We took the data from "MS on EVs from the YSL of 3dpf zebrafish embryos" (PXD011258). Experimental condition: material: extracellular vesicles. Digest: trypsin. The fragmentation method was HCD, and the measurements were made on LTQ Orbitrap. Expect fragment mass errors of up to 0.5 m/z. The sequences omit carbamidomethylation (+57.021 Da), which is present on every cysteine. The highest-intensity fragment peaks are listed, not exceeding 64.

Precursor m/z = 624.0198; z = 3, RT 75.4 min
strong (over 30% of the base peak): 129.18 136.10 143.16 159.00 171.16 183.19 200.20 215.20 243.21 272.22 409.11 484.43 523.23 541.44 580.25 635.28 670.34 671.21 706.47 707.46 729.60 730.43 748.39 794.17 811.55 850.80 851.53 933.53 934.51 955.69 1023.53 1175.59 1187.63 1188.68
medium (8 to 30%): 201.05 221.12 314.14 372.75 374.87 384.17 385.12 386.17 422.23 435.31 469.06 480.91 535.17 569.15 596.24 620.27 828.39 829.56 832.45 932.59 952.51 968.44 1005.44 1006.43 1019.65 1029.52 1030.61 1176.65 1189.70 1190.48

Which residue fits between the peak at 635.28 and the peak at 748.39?
The residue matching the gap of 113.11 is leucine or isoleucine (L/I), residue mass 113.08.

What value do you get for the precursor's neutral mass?
With 1.00728 as the proton mass, (m/z − 1.00728) × 3 = 1869.038 Da.

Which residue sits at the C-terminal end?
K, lysine.

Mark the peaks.
435.31 -> y3 +CQK, 635.28 -> y5 +SL, 748.39 -> y6 +L, 374.87 -> y6++, 1187.63 -> y11, 729.60 -> y14++ +AAK, 794.17 -> y15++ +E, 850.80 -> y16++ +I, 171.16 -> b2 +AV, 484.43 -> b5 +IEA, 469.06 -> b10++, 1023.53 -> b11 +S, 129.18 -> y1-H2O, 829.56 -> y7-H2O, 143.16 -> a2, 1188.68 -> y11 isotope

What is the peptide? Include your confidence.
  AVIEAAKPGVSVLSLCQK (prob. 99%)

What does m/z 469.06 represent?
The ion observed at m/z 469.06 is b10++. It represents the first 10 residues (AVIEAAKPGV), charge 2+.

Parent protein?
Novel protein similar to human proliferation-associated 2G4 protein (PA2G4) (pa2g4a, Q8AW82), residues 33 to 50.